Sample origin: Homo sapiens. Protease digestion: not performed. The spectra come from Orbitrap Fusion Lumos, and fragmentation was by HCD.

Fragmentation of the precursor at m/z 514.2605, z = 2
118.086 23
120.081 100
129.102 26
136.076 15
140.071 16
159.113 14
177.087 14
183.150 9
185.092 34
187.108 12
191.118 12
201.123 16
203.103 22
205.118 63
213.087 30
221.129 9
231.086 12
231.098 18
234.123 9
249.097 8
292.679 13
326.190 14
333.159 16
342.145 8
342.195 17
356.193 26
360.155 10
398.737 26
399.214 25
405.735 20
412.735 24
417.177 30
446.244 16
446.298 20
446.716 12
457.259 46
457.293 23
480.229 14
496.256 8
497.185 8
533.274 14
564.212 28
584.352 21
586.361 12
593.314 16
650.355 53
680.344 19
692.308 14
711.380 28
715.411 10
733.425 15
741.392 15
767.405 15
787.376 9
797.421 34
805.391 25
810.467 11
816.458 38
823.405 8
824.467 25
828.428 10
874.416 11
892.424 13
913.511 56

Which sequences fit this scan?
ETFGM(ox)KLSV (99%)

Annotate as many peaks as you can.
118.086 = y(1), 205.118 = y(2), 446.298 = y(4), 650.355 = y(6), 797.421 = y(7), 399.214 = y(7) 2+, 231.098 = b(2), 823.405 = b(7), 187.108 = y(2)-H2O, 733.425 = y(7)-CH4SO, 213.087 = b(2)-H2O, 360.155 = b(3)-H2O, 417.177 = b(4)-H2O, 564.212 = b(5)-H2O, 692.308 = b(6)-H2O, 805.391 = b(7)-H2O, 892.424 = b(8)-H2O, 446.716 = b(8)-H2O 2+, 203.103 = a(2), 201.123 = internal LS, 333.159 = internal GM(ox)K, 446.244 = internal GM(ox)KL, 480.229 = internal FGM(ox)K, 120.081 = imm F

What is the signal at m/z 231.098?
Ion b(2) is the peak at m/z 231.098: the first 2 residues (ET), charge 1+.